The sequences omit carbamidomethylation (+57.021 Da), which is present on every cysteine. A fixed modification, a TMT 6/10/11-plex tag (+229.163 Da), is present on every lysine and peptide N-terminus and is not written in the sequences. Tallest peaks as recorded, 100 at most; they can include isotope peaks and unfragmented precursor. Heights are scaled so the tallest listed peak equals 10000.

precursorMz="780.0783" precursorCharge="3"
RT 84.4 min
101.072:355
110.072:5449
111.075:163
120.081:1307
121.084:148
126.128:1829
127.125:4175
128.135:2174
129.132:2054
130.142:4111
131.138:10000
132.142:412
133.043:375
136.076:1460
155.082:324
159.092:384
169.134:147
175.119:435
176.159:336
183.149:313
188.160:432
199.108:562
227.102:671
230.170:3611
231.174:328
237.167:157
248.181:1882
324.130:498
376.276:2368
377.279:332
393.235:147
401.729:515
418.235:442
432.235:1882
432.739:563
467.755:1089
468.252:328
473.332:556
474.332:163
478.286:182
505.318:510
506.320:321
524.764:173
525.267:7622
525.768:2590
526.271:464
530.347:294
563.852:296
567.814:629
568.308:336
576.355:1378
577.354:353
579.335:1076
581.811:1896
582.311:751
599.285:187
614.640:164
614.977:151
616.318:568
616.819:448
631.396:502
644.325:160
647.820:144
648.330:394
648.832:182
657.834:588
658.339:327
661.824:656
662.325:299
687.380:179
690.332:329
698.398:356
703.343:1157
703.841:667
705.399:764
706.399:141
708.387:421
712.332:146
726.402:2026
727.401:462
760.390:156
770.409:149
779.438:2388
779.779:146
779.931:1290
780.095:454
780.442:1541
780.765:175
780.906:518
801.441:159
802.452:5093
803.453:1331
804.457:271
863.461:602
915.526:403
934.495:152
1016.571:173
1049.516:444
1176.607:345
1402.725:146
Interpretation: TFTFHADLCTLPEAEK, near certain
Share of listed intensity explained: 78%
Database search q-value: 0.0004
Protein: Albumin (ALB, P49064)
Observed mass: 2337.213 Da
Termini: one end was not made by the enzyme
Order taken from the database: T1-F2
Marked peaks: immonium H = 110.072; immonium H+i = 111.075; immonium F = 120.081; immonium F+i = 121.084; reporter ion = 126.128; reporter ion = 127.125; reporter ion = 128.135; reporter ion = 129.132; reporter ion = 130.142; reporter ion = 131.138; reporter ion+i = 132.142; immonium C(cam) = 133.043; PE-CO internal = 199.108; PE internal = 227.102; whole tag = 230.170; whole tag+i = 231.174; HAD internal = 324.130; y1 = 376.276; y1+i = 377.279; y5²⁺ = 401.729; b5²⁺ = 432.235; b5²⁺+i = 432.739; b6²⁺ = 467.755; b2 = 478.286; y2 = 505.318; y2+i = 506.320; b7²⁺ = 525.267; b7²⁺+i = 525.768; b7²⁺+2i = 526.271; y3 = 576.355; y3+i = 577.354; b3 = 579.335; b8²⁺ = 581.811; b8²⁺+i = 582.311; b9²⁺ = 661.824; b9²⁺+i = 662.325; y4-H2O = 687.380; b10-H2O²⁺ = 703.343; b10-H2O²⁺+i = 703.841; y4 = 705.399; y4+i = 706.399; b4-H2O = 708.387; b4 = 726.402; b4+i = 727.401; y5 = 802.452; y5+i = 803.453; y5+2i = 804.457; b5 = 863.461; y6 = 915.526; b6 = 934.495; y7 = 1016.571; b7 = 1049.516; y8 = 1176.607

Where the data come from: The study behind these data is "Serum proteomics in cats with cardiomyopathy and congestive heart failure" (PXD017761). This sample is of Felis catus origin. The study looks for serum protein biomarkers of feline primary cardiomyopathy with congestive heart failure. Serum from cats with cardiomyopathy and congestive heart failure, cats with asymptomatic cardiomyopathy and healthy cats was compared by TMT-based quantitative proteomics. Each run is a TMT sixplex pool of five samples plus a pooled internal standard. Protein digestion was performed with trypsin. Spectra from Q Exactive.